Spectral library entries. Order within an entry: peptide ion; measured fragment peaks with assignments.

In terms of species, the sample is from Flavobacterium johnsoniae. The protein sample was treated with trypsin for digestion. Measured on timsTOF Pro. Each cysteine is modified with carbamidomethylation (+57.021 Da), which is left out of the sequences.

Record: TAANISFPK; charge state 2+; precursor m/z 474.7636
217.085 3
244.161 13 y2
298.151 4
329.192 4
355.157 4
358.173 9 b4
368.201 4
379.211 4
385.229 4
391.236 8 y3
392.247 3
394.721 3
401.222 5
415.715 4
423.128 4
427.193 6
428.187 3
443.753 5
453.733 7
457.237 10
458.261 3
464.246 4
466.203 3
472.236 3
478.270 22 y4
486.259 6
487.323 4
515.264 12
521.260 3
526.280 6
531.352 7
583.302 6
586.281 6
591.352 20 y5
593.296 5
601.327 4
630.421 23
663.335 3
672.328 4
681.276 3
685.318 3
687.290 4
688.381 6
698.352 3
702.371 5
705.392 51 y6
708.364 3
710.426 3
716.375 3
737.360 6
741.393 6
745.446 46
770.399 3
776.428 100 y7
799.422 5
807.446 3
815.419 4
829.461 4 y8-H2O
846.483 5
847.476 24 y8
849.476 3
891.453 4
935.383 7
1049.440 3
Reliability: firm

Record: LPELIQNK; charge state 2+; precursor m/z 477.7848
209.090 2
215.116 4
229.106 2
272.166 2
279.103 4
310.159 2
312.190 2 a3
338.182 2
340.185 23 b3
355.176 10
357.219 2
362.198 2
371.203 6 y3-H2O
372.192 14 y3-NH3
373.181 2
373.719 2
389.221 11 y3
390.218 3
412.235 3 y7-H2O(2+)
416.933 2
421.246 10 y7(2+)
425.271 5
432.244 2
433.730 2
444.210 2
447.745 2
453.269 10 b4
459.776 2
468.233 3
469.265 5 precursor-NH3(2+)
470.290 2
475.285 3
502.300 12 y4
504.289 2
513.281 4
554.300 2
563.322 4
564.315 7
566.258 2
567.369 3
581.329 7 internal PELIQ
582.303 3
583.378 3
598.339 4
615.379 32 y5
618.386 2
647.360 2
673.298 4
678.354 2
687.422 3
696.378 4
697.357 7
727.420 11
731.408 6
744.429 36 y6
792.423 2
802.441 13
809.425 2
824.466 13 y7-NH3
825.453 2
841.473 6 y7
842.485 100
871.516 2
1457.804 2
Reliability: firm

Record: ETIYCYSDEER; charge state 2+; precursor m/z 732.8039
231.094 4 b2
277.158 2
307.076 2
324.097 2
326.174 4 b3-H2O
344.182 4 b3
433.201 3 y3
449.242 4
452.219 2
461.246 3
478.229 3
480.252 2
489.234 3 b4-H2O
494.740 5
503.186 2
504.768 2
507.241 2 b4
541.805 5
548.218 3
552.574 2
558.251 3
572.264 3
586.776 3
591.238 2
592.779 2
594.801 3
607.785 3
618.256 4
621.270 3
629.358 2
635.262 28 y5
637.276 2
649.252 8
655.204 2
665.319 3
682.356 2
687.319 2
724.312 2
798.328 38 y6
800.334 3
812.349 2
878.504 3
894.384 4
942.144 2
958.359 47 y7
971.462 2
979.470 5
988.469 19
1006.490 2
1052.479 2
1075.534 4
1088.376 2
1121.416 52 y8
1123.425 4
1189.547 6
1221.643 4
1234.494 13 y9
1302.587 9
1360.684 26
1428.667 5
1446.613 7
1448.675 5
1464.713 100
1467.708 6
Reliability: firm